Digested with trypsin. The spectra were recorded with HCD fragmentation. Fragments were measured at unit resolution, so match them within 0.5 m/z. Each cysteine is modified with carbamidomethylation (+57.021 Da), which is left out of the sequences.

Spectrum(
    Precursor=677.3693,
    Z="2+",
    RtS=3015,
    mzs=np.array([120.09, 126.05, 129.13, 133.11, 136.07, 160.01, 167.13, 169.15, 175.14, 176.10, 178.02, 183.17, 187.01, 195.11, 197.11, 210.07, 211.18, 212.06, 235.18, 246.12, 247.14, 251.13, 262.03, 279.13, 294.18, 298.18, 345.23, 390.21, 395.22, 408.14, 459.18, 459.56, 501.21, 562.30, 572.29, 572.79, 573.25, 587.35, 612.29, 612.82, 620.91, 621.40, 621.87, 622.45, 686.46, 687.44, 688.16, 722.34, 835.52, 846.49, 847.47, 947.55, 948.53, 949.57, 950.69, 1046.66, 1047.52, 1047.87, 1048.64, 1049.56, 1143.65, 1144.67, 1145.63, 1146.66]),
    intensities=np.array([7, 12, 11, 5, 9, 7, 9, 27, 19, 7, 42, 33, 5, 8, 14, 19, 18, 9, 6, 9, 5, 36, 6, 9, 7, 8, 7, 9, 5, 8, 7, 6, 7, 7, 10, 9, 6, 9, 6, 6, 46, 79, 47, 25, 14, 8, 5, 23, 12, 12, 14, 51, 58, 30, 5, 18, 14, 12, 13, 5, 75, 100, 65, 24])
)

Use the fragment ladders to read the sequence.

The 2+ precursor ion, m/z 677.3693, has neutral mass 1352.724 Da.

In the y series, reading runs from the C-terminus and begins at water plus a proton (19.018):
y1 175.14: +156.12 = R
y3 345.23: +170.09 = tentatively A + V, or G + L/I, order unknown
y4 459.18: +113.95 = N
y5 587.35: +128.17 = K/Q
y6 686.46: +99.11 = V
y7 846.49: +160.03 = C(+57.02)
y8 947.55: +101.06 = T
y9 1046.66: +99.11 = V
y10 1143.65: +96.99 = P
MH+ exceeds the last y ion by 210.08, corresponding to tentatively L/I + P, order unknown

What the steps support is [210.08 Da]PVTCV(K/Q)N[170.09 Da]R; they leave the rest open.

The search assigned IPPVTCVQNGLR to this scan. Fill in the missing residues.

The gap of 210.08 is IP, calculated 210.137.
The gap of 170.09 is GL, calculated 170.106.
Its calculated mass is 1352.723 Da, and the precursor gives 1352.724.

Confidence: firm, 99%
Peak annotations: 175.14 is y1 | 345.23 is y3 | 459.18 is y4 | 587.35 is y5 | 686.46 is y6 | 846.49 is y7 | 947.55 is y8 | 1046.66 is y9 | 1143.65 is y10 | 572.29 is y10++ | 620.91 is y11++ | 211.18 is b2 | 183.17 is a2 | 687.44 is y6 M+1 | 1047.52 is y9 M+1